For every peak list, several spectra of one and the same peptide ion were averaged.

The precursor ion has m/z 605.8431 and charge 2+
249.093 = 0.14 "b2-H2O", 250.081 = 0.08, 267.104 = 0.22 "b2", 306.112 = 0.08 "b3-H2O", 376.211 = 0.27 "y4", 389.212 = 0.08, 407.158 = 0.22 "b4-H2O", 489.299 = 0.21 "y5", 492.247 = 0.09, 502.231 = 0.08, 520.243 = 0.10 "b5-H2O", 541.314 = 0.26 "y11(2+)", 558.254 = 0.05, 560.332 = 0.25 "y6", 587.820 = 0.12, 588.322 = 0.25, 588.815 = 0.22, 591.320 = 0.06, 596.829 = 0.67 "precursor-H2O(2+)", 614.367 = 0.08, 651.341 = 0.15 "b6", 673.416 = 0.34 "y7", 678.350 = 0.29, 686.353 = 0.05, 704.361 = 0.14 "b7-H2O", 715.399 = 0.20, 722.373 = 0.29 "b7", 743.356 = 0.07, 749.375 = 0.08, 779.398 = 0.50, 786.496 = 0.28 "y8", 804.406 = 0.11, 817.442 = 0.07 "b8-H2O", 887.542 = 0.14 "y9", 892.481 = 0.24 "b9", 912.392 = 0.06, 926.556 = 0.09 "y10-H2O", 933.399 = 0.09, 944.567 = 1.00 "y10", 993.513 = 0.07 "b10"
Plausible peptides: {"EHGTLLAIGTAK": "99%"}
Formula: C53H91N15O17; Intensity explained: 67%; Backbone bonds with an ion: 10 of 11

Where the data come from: Sample organism: Zea mays. Ion dissociation was performed by CID.